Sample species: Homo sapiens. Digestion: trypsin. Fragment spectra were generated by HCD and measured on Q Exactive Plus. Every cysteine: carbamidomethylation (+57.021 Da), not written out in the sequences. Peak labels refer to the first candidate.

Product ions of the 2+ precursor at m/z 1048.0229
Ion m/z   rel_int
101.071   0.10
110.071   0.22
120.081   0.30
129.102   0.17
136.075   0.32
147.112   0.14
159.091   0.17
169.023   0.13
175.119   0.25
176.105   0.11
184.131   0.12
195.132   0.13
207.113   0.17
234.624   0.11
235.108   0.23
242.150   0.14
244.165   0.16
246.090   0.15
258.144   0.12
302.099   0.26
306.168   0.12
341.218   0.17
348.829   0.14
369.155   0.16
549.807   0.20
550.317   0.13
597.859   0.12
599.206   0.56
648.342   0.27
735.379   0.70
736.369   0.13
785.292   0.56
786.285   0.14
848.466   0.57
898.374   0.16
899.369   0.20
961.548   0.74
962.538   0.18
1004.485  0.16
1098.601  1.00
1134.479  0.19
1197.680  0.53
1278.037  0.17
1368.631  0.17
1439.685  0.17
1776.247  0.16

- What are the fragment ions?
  {"imm. Q": 101.071, "imm. H": 110.071, "imm. Y": 136.075, "imm. W": 159.091, "y1": 175.119, "ADD internal": 302.099, "b3": 369.155, "y9(2+)": 549.807, "b5": 599.206, "y5": 648.342, "y6": 735.379, "b6": 785.292, "y7": 848.466, "b7": 898.374, "y8": 961.548, "y9": 1098.601, "b9": 1134.479, "y10": 1197.680}

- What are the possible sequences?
  (-17.03)-QWADDWLVHLISPNVYR
Estimated confidence: 99%
Could also be: none found

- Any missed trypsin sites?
  No site was missed.

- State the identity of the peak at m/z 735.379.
  The peak at m/z 735.379 belongs to y6, i.e. the last 6 residues (SPNVYR), charge 1+.

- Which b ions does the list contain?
  b3, b5, b6, b7 and b9.

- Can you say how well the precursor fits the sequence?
  The m/z calculates to 1048.0234, so the error is -0.5 ppm.